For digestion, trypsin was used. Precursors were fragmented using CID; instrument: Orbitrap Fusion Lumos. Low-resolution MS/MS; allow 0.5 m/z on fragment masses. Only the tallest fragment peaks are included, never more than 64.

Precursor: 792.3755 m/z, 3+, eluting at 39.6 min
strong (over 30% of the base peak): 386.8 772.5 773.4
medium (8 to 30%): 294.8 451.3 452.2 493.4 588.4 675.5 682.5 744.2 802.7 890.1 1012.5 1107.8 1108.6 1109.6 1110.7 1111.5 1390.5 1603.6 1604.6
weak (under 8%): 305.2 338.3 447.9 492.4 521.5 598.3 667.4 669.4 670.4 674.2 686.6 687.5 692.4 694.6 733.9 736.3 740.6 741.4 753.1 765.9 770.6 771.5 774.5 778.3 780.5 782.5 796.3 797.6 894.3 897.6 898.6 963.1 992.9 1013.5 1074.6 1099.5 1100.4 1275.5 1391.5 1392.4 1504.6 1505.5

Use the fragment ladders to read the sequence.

The precursor has m/z 792.3755 and charge 3+, which gives a neutral mass of 2374.105 Da.

Beginning at water plus a proton (19.018), read the y ions from the C-terminus:
y1 451.3: +432.3 = K(+304.21)
y2 588.4: +137.1 = H
y3 675.5: +87.1 = S
y4 772.5: +97.0 = P
Step from the last y ion to MH+: 1602.6 = an open gap

b series, reading in from the N-terminus, initial value a proton (1.007):
b? 667.4: +666.4 = an open gap
b? 796.3: +128.9 = E
b? 897.6: +101.3 = T
b? 1012.5: +114.9 = D
b? 1275.5: +263.0 = possibly C(+45.99) + N (order not shown)
b? 1390.5: +115.0 = D
b? 1504.6: +114.1 = N
b? 1603.6: +99.0 = V

From these steps alone: <gap 666.4>ETD<gap 263.0>DNVPSHK[TMTpro].

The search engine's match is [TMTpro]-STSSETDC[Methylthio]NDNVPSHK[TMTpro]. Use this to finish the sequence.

666.4 Da is [TMTpro]-STSS, whose residues add up to 666.351.
263.0 Da is C[Methylthio]N, whose residues add up to 263.040.
Its calculated mass is 2374.103 Da, and the precursor gives 2374.105.

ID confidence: secure, 99%
Peak assignments:
294.8 y2++
338.3 y3++
386.8 y4++
451.3 y1
452.2 y1 iso1
493.4 b2 or y6++
588.4 y2
667.4 b4
675.5 y3
682.5 y9++
772.5 y4
773.4 y4 iso1
796.3 b5
802.7 b12++
897.6 b6
963.1 b15++
992.9 y15++
1012.5 b7
1013.5 b7 iso1
1275.5 b9
1390.5 b10
1391.5 b10 iso1
1504.6 b11
1505.5 b11 iso1
1603.6 b12